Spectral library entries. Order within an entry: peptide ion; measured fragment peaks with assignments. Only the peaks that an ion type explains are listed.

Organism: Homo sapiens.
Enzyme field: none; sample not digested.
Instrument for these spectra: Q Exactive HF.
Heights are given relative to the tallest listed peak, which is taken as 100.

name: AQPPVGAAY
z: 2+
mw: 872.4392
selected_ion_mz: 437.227
mz_values: [692.37,674.35,621.34,603.33,577.30,550.30,533.27,493.28,465.28,422.24,396.23,351.20,325.19,294.18,254.15,253.12,235.11,226.12,200.10,197.13,195.11,183.08,182.08,169.13,167.12,136.08,129.07,72.08,70.07]
intensity_values: [7.3,23.7,14.3,1.3,5.1,11.7,5.8,33.7,17.7,28.9,6.1,12.0,7.2,26.7,3.5,24.9,1.4,1.1,33.3,1.1,3.3,14.0,100.0,4.1,1.3,46.9,2.3,12.4,13.0]
assignment: ["b8","y7","b7","b7-H2O","y6","b6","b6-NH3","b5","a5","internal QPPV","internal PVGAA","internal PPVG","internal PVGA","internal PPV","internal PVG","y2","y2-H2O","internal QP","b2","internal PV","internal PP","b2-NH3","y1","internal PV-CO","internal PP-CO","immonium Y","internal GA","immonium V","immonium P"]
Conf.: almost certain

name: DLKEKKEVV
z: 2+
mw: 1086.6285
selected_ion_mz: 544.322
mz_values: [1087.64,972.61,970.56,952.55,942.56,871.49,859.52,853.48,841.51,742.45,731.43,725.42,724.43,713.42,614.35,602.39,596.34,586.36,535.81,515.28,514.33,486.25,485.31,474.29,468.25,421.75,421.26,386.24,368.23,357.21,339.20,258.14,257.20,242.19,240.13,229.12,217.15,211.11,201.12,118.09,102.06,88.04,86.10,84.08]
intensity_values: [100.0,48.1,57.0,9.2,49.5,31.8,75.0,19.4,3.0,64.3,27.2,4.4,8.0,10.6,26.2,13.7,7.5,2.2,5.5,4.5,2.2,8.0,5.7,10.9,5.4,6.5,4.2,8.9,1.9,8.7,2.2,2.3,4.4,4.7,10.6,10.8,14.2,1.4,74.9,12.5,1.3,1.3,7.5,17.4]
assignment: ["precursor","y8","b8","b8-H2O","a8","b7","y7","b7-H2O","y7-H2O","b6","y6","b6-NH3","b6-H2O","y6-H2O","b5","y5","b5-H2O","a5","precursor-NH3²⁺","internal EKKE","internal KEKK","b4","internal KKEV","y4","b4-H2O","y7-NH3²⁺","y7-H2O²⁺","internal KEK","internal KEK-H2O","b3","b3-H2O","internal KE","internal KK","internal LK","internal KE-H2O","b2","y2","b2-H2O","a2","y1","immonium E","a1","immonium L/I","immonium K-NH3"]
Conf.: almost certain

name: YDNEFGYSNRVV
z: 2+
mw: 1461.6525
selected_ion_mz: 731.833
mz_values: [1299.59,1184.55,1070.52,941.48,794.41,777.39,737.39,574.33,522.18,505.15,393.14,391.16,375.13,359.12,279.10,251.10,244.09,226.08,216.10,136.08,120.08]
intensity_values: [18.6,13.4,18.5,96.2,100.0,3.8,21.6,17.1,5.9,3.2,12.4,3.6,2.3,3.3,19.4,9.9,10.0,3.8,2.8,58.5,7.5]
assignment: ["y11","y10","y9","y8","y7","y7-NH3","y6","y5","b4","b4-NH3","b3","internal NEF","b3-H2O","internal DNE","b2","a2","internal NE","internal NE-H2O","internal NE-CO","immonium Y","immonium F"]
Conf.: almost certain